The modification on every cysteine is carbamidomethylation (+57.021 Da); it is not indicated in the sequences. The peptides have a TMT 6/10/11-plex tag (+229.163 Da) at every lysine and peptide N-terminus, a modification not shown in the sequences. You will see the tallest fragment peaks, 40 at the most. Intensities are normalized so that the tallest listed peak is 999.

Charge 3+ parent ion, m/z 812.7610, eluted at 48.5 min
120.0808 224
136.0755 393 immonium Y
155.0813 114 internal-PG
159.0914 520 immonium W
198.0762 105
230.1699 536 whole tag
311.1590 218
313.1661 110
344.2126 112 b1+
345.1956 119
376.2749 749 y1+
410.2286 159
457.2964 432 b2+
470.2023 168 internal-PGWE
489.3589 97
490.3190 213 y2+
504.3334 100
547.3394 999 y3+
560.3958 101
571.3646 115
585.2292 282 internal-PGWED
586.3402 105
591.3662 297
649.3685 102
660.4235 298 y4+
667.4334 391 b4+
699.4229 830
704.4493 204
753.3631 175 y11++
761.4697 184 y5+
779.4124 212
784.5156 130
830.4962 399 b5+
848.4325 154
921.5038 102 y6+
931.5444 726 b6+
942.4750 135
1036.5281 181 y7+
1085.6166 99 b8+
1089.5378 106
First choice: NLPIYTPGWEDCTLGNK
Certainty: 99%
Other contenders: none
Modified residues: only the fixed ones; Calculated mass: 2435.2561 Da; Error: +2.1 ppm; Backbone bonds with an ion: 13 of 16; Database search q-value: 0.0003; From protein: Deoxyhypusine synthase (DQK91_21460, A0A6P1ZAN3); Residues: 177-193; Species: Oceanidesulfovibrio marinus

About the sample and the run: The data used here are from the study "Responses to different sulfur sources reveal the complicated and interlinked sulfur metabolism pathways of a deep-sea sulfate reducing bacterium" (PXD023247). Derived from Oceanidesulfovibrio marinus. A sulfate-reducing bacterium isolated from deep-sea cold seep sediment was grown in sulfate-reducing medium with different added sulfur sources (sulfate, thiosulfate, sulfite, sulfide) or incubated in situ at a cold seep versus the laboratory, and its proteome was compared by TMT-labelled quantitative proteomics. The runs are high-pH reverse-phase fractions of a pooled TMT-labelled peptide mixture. Recorded for this sample: run type: fraction series; strain: CS1; material: cells. Peptides were produced with trypsin as the protease. Mass spectrometer: Q Exactive Plus. Fragmentation method: HCD.